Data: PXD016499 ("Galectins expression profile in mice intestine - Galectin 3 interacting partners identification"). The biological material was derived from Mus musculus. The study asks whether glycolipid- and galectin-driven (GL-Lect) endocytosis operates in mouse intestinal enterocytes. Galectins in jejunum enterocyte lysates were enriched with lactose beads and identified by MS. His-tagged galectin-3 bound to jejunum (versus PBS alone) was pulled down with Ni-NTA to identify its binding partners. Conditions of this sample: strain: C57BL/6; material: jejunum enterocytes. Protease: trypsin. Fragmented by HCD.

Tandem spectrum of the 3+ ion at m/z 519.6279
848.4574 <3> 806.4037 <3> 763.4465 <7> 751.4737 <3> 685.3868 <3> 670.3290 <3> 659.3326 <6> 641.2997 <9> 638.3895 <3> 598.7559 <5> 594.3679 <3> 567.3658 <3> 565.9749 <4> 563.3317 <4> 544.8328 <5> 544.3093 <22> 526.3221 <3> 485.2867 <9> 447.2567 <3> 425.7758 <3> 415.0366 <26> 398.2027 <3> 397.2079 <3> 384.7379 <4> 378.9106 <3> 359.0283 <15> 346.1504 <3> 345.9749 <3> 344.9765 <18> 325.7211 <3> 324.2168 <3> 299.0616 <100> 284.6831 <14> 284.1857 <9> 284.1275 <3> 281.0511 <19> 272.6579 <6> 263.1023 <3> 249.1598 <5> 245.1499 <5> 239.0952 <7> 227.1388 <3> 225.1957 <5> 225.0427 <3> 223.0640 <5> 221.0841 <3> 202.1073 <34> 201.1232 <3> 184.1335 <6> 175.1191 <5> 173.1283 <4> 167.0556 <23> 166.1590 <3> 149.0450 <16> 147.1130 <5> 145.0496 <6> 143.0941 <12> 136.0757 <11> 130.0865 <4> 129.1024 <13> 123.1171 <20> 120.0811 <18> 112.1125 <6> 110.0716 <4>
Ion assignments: y1 +K = 147.1130, y4 +SNV = 447.2567, y5 +P = 544.3093, y5^2 = 272.6579, y6 +D = 659.3326, y7 +F = 806.4037, b6 = 638.3895, b7 +L = 751.4737, y1-H2O = 129.1024, y1-NH3 = 130.0865, imm(F) = 120.0811
Match: LKIPEGLFDPSNVK - fairly high
Modified residues: none; Formula: C72H117N17O21; Calculated mass: 1555.8610 Da; Error: +0.6 ppm; Backbone bonds with an ion: 6 of 13; Source protein: Actin-like protein 6A (Actl6a, Q9Z2N8); Protein positions: 302-315; Protein's organism: Mus musculus; Observed mass: 1555.862 Da